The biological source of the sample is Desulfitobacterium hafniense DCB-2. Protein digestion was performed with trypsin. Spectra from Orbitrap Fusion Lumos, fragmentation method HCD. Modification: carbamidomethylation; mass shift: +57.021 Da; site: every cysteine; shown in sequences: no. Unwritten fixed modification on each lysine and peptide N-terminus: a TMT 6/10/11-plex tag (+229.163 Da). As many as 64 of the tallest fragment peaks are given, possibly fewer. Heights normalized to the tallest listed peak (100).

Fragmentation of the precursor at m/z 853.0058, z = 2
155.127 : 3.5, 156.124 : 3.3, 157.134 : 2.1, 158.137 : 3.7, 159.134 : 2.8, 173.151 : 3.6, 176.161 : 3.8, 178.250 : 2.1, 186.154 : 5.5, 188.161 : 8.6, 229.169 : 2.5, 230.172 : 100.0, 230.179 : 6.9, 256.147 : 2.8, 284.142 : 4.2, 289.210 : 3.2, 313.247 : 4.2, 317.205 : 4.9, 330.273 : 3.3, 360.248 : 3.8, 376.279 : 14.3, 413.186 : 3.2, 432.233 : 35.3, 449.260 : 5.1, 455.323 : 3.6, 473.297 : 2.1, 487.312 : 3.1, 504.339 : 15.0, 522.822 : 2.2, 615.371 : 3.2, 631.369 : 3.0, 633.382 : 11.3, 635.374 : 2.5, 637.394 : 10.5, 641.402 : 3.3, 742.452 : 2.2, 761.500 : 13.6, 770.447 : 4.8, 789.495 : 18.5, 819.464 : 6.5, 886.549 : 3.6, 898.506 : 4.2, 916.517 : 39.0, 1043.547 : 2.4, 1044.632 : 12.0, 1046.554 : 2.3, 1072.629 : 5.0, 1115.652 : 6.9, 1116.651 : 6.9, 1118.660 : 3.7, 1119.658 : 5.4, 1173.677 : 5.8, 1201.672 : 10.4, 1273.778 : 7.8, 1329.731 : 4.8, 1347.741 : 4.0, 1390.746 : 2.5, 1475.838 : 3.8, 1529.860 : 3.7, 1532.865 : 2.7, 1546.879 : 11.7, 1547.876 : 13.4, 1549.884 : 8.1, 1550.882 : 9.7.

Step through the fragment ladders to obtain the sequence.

Charge 2+ and m/z 853.0058 put the neutral mass of the precursor at 1703.997 Da.

The y ladder begins at 19.018 (water plus a proton) and is read from the C-terminus:
y1 376.279: +357.261 = K(+229.16)
y2 504.339: +128.060 = Q
y3 633.382: +129.043 = E
y4 819.464: +186.082 = W
y5 916.517: +97.053 = P
y6 1273.778: +357.261 = K(+229.16)
What is left from the last y ion to MH+: 431.23 = maybe A + M, or D + S, after taking off the terminal +229.16; order not shown

The b series goes from the N-terminus, and its starting value is a proton (1.007):
b1 317.205: +316.198 = S with the terminal +229.16
b2 432.233: +115.028 = D
b3 789.495: +357.262 = K(+229.16)
b4 886.549: +97.054 = P
b5 1072.629: +186.080 = W
b6 1201.672: +129.043 = E
b7 1329.731: +128.059 = Q
From the end of the b ladder to the whole peptide (MH+, less water): 357.26 = K(+229.16)

The match is the peptide SDKPWEQK. Its calculated mass is 1703.982 Da.

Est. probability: 0.99
Matched peaks:
  230.172 intact tag
  256.147 PW-CO internal
  284.142 PW internal
  289.210 a1
  317.205 b1
  376.279 y1
  413.186 PWE internal
  432.233 b2
  455.323 KP internal
  473.297 DK internal
  487.312 y2-NH3
  504.339 y2
  615.371 y3-H2O
  633.382 y3
  637.394 y6++
  641.402 KPW internal
  761.500 a3
  770.447 KPWE internal
  789.495 b3
  819.464 y4
  886.549 b4
  898.506 y5-H2O
  916.517 y5
  1044.632 a5
  1072.629 b5
  1173.677 a6
  1201.672 b6
  1273.778 y6
  1329.731 b7